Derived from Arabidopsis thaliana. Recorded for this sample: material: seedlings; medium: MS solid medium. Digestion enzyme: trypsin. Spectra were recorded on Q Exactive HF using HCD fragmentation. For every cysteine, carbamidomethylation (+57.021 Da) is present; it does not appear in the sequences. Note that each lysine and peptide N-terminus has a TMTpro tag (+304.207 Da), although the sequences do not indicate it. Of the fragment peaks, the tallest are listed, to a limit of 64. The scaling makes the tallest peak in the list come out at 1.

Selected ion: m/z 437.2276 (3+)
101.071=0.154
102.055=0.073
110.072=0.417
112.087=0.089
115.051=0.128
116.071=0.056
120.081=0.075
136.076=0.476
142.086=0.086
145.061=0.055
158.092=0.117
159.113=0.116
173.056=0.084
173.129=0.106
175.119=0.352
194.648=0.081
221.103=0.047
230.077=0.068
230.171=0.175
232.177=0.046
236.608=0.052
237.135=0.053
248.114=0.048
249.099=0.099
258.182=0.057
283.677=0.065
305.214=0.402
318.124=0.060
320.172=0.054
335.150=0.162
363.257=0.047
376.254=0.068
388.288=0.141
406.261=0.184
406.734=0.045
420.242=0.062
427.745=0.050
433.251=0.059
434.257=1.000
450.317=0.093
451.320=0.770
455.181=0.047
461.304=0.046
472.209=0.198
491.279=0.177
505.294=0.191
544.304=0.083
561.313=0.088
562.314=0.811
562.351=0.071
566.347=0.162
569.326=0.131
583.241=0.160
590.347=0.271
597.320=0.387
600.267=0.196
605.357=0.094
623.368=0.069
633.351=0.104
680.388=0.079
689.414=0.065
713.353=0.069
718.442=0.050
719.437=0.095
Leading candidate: EYIQHCR, high
Mods: only the fixed ones
Molecular formula: C50[13C]7H89N15[15N]2O16S
Backbone bonds with an ion: 6 of 6
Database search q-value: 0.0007
Order not fixed by the main ion series: none
Labelled peaks: y1 175.119 | y2 335.150 | y3 472.209 | y3++ 236.608 | y4 600.267 | y5 713.353 | b1 434.257 | b2 597.320 | y1-NH3 158.092 | y2-NH3 318.124 | y3-NH3 455.181 | y4-NH3 583.241 | a1 406.261 | a2 569.326 | imm Q 101.071 | imm E 102.055 | imm H 110.072 | imm R-NH3 112.087 | imm Y 136.076 | whole tag 305.214